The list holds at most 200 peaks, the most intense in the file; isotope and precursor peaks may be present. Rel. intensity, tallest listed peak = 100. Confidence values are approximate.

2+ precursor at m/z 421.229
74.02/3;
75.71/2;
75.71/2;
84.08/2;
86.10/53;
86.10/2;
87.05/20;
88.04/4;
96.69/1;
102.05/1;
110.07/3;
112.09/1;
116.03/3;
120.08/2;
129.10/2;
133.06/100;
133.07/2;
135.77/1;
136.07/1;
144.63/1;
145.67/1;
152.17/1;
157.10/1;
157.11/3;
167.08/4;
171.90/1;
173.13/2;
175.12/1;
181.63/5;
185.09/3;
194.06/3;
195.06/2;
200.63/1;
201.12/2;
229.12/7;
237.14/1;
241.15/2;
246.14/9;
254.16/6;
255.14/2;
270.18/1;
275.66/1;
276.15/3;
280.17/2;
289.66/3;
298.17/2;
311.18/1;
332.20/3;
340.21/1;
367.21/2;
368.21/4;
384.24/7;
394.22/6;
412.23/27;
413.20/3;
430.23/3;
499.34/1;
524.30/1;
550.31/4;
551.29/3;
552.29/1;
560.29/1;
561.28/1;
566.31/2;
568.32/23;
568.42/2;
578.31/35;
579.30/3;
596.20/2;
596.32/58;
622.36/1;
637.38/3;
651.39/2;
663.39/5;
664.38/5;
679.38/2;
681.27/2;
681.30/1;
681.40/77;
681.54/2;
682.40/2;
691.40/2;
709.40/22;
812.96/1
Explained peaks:
- 86.10: imm. L/I
- 87.05: imm. N
- 112.09: imm. R-NH3
- 116.03: y1-NH3
- 133.06: y1
- 157.10: internal PS-CO
- 167.08: internal PS-H2O
- 173.13: internal SL-CO
- 185.09: internal PS
- 201.12: internal SL
- 229.12: y2-NH3
- 237.14: b2-NH3
- 246.14: y2
- 254.16: b2
- 255.14: b5++
- 289.66: b6-H2O++
- 311.18: b3
- 384.24: a4
- 394.22: b4-H2O
- 412.23: b4
- 413.20: y4-NH3
- 430.23: y4
- 568.32: a6
- 578.31: b6-H2O
- 596.32: b6
- 681.40: a7
- 682.40: a7 isotope
- 709.40: b7
ID: RPGTPSLN
Estimated confidence: 99%
Could also be: none found
Modifications: none
Share of listed intensity explained: 81%
Cleavages seen: 6 of 7
Precursor neutral mass: 840.443 Da
Order taken from the database: R1-P2

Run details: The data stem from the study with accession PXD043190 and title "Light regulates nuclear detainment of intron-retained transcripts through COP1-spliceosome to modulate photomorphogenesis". The sample analysed here came from Arabidopsis thaliana. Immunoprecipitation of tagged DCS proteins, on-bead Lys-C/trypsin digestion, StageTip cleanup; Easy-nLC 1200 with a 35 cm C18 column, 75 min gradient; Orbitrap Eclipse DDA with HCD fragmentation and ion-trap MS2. Experimental condition: genotype: DCS2 overexpression (YFP tag); treatment: immunoprecipitation bait DCS2 (YFP tag). enzyme=trypsin. For these spectra the fragmentation method was HCD.